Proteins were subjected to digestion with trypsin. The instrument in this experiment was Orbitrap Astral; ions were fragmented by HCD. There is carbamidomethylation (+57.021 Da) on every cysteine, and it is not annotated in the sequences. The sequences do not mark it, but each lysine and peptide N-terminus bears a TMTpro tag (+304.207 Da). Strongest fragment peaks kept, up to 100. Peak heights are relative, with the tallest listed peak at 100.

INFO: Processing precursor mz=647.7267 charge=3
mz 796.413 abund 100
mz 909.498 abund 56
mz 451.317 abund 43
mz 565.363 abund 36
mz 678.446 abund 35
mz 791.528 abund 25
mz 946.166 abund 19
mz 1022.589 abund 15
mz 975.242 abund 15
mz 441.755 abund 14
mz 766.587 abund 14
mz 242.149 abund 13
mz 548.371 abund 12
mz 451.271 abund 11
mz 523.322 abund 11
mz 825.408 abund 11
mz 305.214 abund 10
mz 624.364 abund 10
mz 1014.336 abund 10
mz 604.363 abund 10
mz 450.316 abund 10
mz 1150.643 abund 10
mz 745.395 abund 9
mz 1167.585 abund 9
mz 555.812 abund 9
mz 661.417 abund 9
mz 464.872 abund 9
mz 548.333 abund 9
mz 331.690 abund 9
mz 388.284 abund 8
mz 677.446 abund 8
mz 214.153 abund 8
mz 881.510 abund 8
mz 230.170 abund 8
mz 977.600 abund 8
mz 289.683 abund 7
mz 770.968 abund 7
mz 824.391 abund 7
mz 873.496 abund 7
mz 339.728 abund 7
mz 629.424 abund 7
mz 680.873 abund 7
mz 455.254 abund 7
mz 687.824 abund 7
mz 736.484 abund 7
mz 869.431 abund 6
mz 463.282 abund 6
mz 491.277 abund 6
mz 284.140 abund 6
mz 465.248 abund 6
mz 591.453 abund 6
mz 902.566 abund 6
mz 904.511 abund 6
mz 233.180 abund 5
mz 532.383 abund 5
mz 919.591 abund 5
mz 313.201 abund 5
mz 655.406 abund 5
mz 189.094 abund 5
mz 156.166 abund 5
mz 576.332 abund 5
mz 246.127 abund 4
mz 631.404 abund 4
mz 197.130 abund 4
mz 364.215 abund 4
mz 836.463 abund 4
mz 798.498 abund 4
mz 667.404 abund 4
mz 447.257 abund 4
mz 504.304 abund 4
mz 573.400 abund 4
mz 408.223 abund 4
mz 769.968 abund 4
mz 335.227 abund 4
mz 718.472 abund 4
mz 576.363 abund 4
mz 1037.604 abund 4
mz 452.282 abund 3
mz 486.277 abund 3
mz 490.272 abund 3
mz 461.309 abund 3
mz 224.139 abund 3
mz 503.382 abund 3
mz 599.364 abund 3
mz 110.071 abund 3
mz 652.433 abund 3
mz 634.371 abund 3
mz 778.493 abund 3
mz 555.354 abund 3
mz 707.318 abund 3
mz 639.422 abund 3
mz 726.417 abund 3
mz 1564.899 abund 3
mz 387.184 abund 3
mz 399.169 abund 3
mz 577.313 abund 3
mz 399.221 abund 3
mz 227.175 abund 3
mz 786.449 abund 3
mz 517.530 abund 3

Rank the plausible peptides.
1) FATGDIIQIINK: 0.99

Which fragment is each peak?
[(214.153, "internal IQ-28"), (227.175, "internal II"), (242.149, "internal IQ"), (305.214, "tag ion"), (339.728, "y3^2+"), (387.184, "internal TGDI"), (399.221, "internal GDII"), (451.317, "y1"), (452.282, "b1"), (523.322, "b2"), (548.333, "y2-17"), (565.363, "y2"), (624.364, "b3"), (661.417, "y3-17"), (678.446, "y3"), (791.528, "y4"), (796.413, "b5"), (881.510, "a6"), (902.566, "y5-17"), (909.498, "b6"), (919.591, "y5"), (1022.589, "b7"), (1150.643, "b8")]

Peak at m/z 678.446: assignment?
The ion y3 accounts for m/z 678.446: the last 3 residues (INK), charge 1+.

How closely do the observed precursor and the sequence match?
The theoretical value, m/z 647.7270, yields a relative error of -0.5 ppm.

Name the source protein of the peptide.
55 kDa erythrocyte membrane protein (MPP1, Q00013), residues 186 to 197.